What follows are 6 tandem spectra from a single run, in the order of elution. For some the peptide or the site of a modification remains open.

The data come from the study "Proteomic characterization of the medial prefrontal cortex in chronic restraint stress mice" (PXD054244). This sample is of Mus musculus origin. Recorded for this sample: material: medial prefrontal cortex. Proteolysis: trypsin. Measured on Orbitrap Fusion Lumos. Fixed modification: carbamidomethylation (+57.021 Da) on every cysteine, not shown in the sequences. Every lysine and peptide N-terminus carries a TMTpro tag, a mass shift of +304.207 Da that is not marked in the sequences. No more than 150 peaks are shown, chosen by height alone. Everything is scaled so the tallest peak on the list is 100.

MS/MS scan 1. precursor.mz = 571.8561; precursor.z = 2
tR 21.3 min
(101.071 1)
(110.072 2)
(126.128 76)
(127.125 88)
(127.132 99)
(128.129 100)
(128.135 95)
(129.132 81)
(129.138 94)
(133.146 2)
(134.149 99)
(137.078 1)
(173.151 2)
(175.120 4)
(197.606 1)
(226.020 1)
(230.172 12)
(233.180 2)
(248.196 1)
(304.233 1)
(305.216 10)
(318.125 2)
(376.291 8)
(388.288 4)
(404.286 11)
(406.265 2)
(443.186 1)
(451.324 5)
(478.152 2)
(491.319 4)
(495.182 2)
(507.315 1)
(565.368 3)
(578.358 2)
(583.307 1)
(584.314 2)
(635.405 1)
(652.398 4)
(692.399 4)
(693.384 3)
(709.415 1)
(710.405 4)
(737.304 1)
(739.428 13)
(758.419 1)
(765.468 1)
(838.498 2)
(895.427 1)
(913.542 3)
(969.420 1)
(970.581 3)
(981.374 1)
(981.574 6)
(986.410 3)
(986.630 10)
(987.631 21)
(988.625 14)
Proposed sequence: unidentified
Precursor neutral mass: 1141.698 Da

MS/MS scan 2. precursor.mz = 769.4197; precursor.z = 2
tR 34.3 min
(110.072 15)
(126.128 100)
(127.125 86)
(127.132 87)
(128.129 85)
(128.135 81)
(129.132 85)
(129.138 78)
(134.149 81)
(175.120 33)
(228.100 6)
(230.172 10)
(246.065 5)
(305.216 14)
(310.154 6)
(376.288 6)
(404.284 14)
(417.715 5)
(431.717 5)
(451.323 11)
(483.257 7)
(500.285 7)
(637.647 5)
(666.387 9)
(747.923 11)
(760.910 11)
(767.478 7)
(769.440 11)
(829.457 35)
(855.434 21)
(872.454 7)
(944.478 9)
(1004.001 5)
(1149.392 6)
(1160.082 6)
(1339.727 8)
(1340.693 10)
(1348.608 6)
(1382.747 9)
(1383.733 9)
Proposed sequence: no reliable match
Precursor neutral mass: 1536.825 Da

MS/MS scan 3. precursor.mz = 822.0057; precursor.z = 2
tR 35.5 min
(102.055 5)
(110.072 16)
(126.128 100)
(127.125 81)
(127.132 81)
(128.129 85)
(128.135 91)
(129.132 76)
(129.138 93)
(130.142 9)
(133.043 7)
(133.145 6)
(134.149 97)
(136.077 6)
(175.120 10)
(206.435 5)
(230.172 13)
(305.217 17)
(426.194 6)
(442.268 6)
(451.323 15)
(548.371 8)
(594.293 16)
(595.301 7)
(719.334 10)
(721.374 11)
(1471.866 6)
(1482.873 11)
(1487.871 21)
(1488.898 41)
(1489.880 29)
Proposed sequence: not identified
Precursor neutral mass: 1641.997 Da

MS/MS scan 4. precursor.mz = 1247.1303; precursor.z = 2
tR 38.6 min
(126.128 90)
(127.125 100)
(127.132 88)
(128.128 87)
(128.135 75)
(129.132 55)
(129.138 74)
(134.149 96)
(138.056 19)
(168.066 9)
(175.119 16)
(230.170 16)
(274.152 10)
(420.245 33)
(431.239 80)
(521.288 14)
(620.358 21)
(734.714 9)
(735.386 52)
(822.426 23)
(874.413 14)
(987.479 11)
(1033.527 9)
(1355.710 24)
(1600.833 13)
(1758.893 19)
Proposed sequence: no confident match
Precursor neutral mass: 2492.246 Da

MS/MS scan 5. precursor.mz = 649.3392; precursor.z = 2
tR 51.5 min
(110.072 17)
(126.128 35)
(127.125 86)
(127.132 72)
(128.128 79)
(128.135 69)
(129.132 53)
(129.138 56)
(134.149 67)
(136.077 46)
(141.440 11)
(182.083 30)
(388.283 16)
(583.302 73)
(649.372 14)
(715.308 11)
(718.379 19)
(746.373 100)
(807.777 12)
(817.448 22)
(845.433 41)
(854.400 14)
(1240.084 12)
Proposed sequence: unidentified
Precursor neutral mass: 1296.664 Da

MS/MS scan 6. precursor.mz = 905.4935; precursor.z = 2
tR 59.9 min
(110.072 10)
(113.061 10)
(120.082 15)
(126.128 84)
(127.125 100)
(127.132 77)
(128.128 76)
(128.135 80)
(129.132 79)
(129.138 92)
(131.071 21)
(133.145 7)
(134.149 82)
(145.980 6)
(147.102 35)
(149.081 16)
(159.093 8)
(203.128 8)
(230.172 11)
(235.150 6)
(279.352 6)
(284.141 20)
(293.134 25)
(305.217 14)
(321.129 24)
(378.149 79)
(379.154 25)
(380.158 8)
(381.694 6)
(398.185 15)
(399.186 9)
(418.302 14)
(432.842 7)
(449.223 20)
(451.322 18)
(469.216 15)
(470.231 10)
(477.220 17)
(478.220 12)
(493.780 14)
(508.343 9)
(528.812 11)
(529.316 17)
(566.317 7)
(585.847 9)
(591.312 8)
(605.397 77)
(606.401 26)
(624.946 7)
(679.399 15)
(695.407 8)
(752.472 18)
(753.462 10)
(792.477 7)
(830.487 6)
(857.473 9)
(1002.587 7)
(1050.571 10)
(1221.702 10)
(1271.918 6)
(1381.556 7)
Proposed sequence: unidentified
Precursor neutral mass: 1808.972 Da